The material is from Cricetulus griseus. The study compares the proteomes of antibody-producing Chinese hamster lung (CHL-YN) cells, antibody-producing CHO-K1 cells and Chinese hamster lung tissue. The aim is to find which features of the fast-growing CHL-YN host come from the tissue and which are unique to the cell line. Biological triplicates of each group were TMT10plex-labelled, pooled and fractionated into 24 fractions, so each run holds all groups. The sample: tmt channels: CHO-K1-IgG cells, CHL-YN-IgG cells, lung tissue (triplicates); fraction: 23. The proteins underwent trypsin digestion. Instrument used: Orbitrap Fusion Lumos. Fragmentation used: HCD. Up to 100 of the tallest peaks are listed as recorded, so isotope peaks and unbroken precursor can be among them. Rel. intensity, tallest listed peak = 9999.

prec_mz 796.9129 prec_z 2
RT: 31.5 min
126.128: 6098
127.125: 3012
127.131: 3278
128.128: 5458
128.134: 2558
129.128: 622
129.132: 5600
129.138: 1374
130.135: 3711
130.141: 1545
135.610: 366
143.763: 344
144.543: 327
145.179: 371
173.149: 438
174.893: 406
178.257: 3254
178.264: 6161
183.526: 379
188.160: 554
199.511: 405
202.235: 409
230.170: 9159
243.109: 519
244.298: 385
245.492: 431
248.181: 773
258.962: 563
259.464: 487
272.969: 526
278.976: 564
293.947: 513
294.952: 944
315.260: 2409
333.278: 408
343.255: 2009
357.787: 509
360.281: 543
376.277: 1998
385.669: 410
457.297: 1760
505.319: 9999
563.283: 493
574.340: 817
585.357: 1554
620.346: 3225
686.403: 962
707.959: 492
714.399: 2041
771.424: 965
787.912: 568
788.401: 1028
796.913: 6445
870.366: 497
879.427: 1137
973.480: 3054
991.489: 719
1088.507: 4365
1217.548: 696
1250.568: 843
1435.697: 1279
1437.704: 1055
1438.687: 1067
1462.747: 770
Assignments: 376.277 y1, 505.319 y2, 620.346 y3, 879.427 y6, 1250.568 y9, 343.255 b1, 457.297 b2, 585.357 b3, 714.399 b4, 771.424 b5, 973.480 b7, 1088.507 b8, 1217.548 b9, 315.260 a1, 686.403 a4, 787.912 precursor-H2O++, 788.401 precursor-NH3++, 796.913 precursor++, 243.109 internal NQ, 230.170 intact tag, 126.128 reporter ion, 127.125 reporter ion, 127.131 reporter ion, 128.128 reporter ion, 128.134 reporter ion, 129.128 reporter ion, 129.132 reporter ion, 129.138 reporter ion, 130.135 reporter ion, 130.141 reporter ion
Peptide call: (+229.16)-INQEGSDN(+0.98)EK(+229.16) 0.99
PTMs: a TMT 6/10/11-plex tag on the N-terminus, deamidation on N8 and a TMT 6/10/11-plex tag on K10; Chemical formula: C60[13C]8H111N15[15N]2O26; Explained intensity: 76%; Bond coverage: 8 of 9; Neutral mass: 1591.811 Da; Residues whose order the peaks leave open: S6-D7